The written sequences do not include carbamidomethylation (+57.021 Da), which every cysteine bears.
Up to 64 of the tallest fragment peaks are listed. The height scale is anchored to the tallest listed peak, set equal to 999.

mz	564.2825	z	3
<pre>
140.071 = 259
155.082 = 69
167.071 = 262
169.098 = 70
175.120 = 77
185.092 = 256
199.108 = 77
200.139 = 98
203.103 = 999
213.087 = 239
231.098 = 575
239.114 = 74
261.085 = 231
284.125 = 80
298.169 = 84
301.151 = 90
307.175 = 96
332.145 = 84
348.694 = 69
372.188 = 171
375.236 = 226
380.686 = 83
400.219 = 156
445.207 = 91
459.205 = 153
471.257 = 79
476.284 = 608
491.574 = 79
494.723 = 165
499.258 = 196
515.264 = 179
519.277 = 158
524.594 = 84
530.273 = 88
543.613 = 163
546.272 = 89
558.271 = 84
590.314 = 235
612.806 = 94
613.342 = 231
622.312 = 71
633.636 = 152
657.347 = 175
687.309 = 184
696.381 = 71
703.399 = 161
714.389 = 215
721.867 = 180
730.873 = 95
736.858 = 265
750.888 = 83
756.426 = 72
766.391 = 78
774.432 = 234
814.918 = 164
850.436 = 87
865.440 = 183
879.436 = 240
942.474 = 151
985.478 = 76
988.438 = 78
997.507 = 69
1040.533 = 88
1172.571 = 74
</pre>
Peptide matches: {"TEEKYHEALAKGDVT": "firm, 99%"}
Modified residues: none; Calculated mass: 1689.8210 Da; Share of listed intensity explained: 43%; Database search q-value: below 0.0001; From protein: Superoxide dismutase [Mn], mitochondrial (Sod2, P09671); Location: 65-79; Protein's organism: Mus musculus; Observed mass: 1689.826 Da; Stretches of unproven order: T1-E2, E3-Y5, H6-E7, K11-D13, V14-T15
Explained peaks:
| m/z | ion |
|---|---|
| 203.10 | a2 |
| 231.10 | b2 |
| 736.86 | b13++ |
| 213.09 | b2-H2O |
| 590.31 | y6 |
| 774.43 | y8 |
| 721.87 | y13-H2O++ |
| 657.35 | y12-H2O++ |
| 372.19 | int AKGD |
| 494.72 | b8++ |
| 703.40 | y7 |
| 519.28 | y5 |
| 400.22 | int KGDV |
| 459.21 | b7++ |
| 730.87 | y13++ |
| 301.15 | int KGD |
| 1040.53 | y10 |
| 332.15 | a3 |
| 558.27 | int EKYH |
| 988.44 | b8 |
| 756.43 | y8-H2O |

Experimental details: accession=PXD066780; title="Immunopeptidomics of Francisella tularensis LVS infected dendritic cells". Digestion enzyme: none used. Measurements were performed with Q Exactive as the instrument.